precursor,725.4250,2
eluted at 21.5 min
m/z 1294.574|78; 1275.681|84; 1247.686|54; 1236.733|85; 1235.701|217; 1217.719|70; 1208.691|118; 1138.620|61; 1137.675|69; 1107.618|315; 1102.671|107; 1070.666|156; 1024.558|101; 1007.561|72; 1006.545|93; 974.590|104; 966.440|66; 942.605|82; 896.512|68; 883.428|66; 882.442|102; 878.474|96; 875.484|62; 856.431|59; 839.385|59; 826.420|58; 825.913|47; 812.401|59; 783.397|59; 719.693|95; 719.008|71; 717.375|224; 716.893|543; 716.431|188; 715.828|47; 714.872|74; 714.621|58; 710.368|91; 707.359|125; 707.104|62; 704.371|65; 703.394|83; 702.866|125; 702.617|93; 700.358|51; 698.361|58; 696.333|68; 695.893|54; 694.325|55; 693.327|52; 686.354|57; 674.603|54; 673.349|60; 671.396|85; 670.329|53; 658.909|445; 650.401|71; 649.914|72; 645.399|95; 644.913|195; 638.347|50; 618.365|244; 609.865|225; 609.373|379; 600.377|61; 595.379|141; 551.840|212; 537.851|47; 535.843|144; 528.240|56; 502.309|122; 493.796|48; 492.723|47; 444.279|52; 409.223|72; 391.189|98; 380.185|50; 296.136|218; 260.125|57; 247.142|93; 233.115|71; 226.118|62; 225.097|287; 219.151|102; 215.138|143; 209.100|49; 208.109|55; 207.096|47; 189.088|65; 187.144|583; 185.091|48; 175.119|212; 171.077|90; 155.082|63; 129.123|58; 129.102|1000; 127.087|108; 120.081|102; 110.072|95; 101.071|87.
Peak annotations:
y2 +VD: 233.12
y3 +F: 380.19
y7: 878.47
y9 +TK: 1107.62
y10 +K: 1235.70
y10++: 618.37
b2 +TI: 215.14
b4 +KT: 444.28
b8: 942.61
b9 +Q: 1070.67
b9++: 535.84
b10 +F: 1217.72
b10++: 609.37
b11++ +V: 658.91
y6-H2O: 704.37
b10-H2O++: 600.38
b11-NH3++: 650.40
a2: 187.14
precursor-H2O++: 716.43
immonium Q: 101.07
immonium F: 120.08
ID: TIKTKRTIQFVD
Match confidence: 99%
Modifications: none
Theoretical neutral mass: 1448.8351 Da
Intensity explained: 30%
Order not shown by the fragments: T1-I2, R6-I8

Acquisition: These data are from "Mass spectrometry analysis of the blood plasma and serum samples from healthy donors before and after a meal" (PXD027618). The sample was prepared from Homo sapiens. Healthy donors gave serum before a meal and 3, 5, 7 and 9 h after a meal to follow how microbiota-derived (non-human) peptides in the bloodstream change over time after food intake. Serum peptidomes were searched against a combined human and human-microbiota protein database. Sample conditions: material: blood serum; clinical group: healthy; extract: endogenous peptides (below 10 kDa ultrafiltrate, C18 desalted). Enzyme field: none; sample not digested. Instrument | Q Exactive HF.